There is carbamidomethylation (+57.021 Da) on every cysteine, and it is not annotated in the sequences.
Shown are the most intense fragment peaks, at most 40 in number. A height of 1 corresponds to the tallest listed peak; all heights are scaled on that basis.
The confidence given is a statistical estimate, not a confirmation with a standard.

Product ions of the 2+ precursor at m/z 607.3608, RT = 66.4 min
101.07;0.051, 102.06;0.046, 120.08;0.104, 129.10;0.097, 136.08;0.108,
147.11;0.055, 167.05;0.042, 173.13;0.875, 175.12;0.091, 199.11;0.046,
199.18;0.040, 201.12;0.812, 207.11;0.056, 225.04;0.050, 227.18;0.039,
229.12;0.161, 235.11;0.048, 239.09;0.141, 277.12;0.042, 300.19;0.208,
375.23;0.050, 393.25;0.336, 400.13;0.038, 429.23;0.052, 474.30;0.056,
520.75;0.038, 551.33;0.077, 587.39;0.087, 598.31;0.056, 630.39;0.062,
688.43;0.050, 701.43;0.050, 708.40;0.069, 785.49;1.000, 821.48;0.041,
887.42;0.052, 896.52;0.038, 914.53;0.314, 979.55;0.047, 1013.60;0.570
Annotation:
y1	175.12
y3	375.23
y4	474.30
y5	587.39
y6	688.43
y7	785.49
y7^2	393.25
y8	914.53
y9	1013.60
b2	201.12
b3	300.19
b4	429.23
y8-H2O	896.52
b8-H2O	821.48
a2	173.13
int. PT	199.11
int. VE	229.12
immonium E	102.06
Shortlist:
1) TVVEPTLVVTR (prob. 99%)
Modified residues: none | Precursor error: -0.6 ppm | Intensity explained: 78% | Backbone bonds with an ion: 8 of 10 | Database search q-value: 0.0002

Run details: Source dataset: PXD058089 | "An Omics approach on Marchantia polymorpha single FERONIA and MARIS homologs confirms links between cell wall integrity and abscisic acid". The sample is from Marchantia polymorpha. Sample details: run type: fraction series; material: thallus with rhizoids; pooled conditions: Tak-1, Tak-2, Mpfer-1, Mpmri-1; extract: strong cation exchange fractionation; fraction: SCX fraction 6. Digested with trypsin. MS instrument: Q Exactive Plus | fragmentation: HCD.